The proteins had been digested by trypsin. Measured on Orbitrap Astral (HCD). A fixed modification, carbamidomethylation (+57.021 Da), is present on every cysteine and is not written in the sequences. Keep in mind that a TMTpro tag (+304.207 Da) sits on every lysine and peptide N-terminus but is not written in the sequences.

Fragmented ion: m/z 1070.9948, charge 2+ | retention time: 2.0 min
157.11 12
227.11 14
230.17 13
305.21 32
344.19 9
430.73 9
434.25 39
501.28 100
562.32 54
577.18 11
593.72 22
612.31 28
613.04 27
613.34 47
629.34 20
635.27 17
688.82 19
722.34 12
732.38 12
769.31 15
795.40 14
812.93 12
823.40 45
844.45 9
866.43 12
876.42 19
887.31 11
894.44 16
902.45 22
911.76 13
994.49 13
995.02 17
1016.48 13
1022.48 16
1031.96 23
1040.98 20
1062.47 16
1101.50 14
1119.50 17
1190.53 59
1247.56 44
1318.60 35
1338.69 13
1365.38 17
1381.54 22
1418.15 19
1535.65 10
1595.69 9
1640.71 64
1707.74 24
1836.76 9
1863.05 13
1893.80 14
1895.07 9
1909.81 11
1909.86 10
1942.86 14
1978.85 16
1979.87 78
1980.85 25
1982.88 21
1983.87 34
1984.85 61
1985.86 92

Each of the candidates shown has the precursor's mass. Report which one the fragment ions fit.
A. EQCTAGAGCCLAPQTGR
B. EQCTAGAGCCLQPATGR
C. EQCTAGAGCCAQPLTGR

B, that is, EQCTAGAGCCLQPATGR. The matched b and y ions number 15 for A, 17 for B and 14 for C.

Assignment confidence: 0.99
Assigned peaks:
mz,ion
157.11,y1-H2O
305.21,tag ion
434.25,b1
501.28,y5
562.32,b2
612.31,y6-NH3
629.34,y6
722.34,b3
795.40,a4
823.40,b4
866.43,a5
876.42,b5-H2O
894.44,b5
902.45,y8
994.49,a7
1022.48,b7
1062.47,y9
1101.50,y10-H2O
1119.50,y10
1190.53,y11
1247.56,y12
1318.60,y13
1381.54,b10-H2O
1640.71,b12
1707.74,y16
1909.86,b15